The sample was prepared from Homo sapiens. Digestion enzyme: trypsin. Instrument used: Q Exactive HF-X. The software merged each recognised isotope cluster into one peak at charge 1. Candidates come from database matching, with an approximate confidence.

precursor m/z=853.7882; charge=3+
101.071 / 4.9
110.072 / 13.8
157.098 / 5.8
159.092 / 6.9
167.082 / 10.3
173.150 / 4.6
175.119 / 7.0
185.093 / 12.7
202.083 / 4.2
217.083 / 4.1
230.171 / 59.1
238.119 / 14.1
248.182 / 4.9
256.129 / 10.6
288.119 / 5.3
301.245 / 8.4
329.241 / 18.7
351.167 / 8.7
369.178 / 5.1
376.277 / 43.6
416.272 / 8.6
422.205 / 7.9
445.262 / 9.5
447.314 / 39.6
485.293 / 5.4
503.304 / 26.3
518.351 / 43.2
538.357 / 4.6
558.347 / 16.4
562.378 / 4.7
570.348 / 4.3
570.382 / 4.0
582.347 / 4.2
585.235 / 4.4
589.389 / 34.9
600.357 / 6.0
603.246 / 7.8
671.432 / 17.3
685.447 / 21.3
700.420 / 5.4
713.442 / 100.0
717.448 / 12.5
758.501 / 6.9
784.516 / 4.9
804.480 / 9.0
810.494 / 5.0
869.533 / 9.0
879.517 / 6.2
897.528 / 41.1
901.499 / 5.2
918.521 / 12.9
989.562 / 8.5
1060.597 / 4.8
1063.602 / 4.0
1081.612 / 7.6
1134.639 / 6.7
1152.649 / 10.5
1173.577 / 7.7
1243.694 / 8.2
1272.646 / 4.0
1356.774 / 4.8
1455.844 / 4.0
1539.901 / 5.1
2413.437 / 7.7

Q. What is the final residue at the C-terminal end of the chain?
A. K (lysine).

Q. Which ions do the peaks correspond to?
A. b5 713.442, cleaved tag 230.171, y1 376.277, y3 518.351, b7 897.528, y2 447.314, y4 589.389, b3 503.304, a5 685.447, b1 329.241, PSA-H2O internal 238.119, y7 918.521, SP internal 185.093, y5 717.448, PSA internal 256.129, b10 1152.649, SP-H2O internal 167.082, a7 869.533, y6 804.480, b2 416.272, y8 989.562, a1 301.245, PSAMTD internal 603.246, b9 1081.612, b10-H2O 1134.639, b7-H2O 879.517, b4 600.357, SP-CO internal 157.098, y5-NH3 700.420, b3-H2O 485.293, TDA internal 288.119, y7-NH3 901.499, PSPS internal 369.178, b6 810.494, Q immonium 101.071, y9 1060.597, b4-H2O 582.347, NS internal 202.083, TD internal 217.083, b9-H2O 1063.602

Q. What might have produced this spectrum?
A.
  (+229.16)-VSSPLPSPSAMTDAANSQAAAK(+229.16): 0.99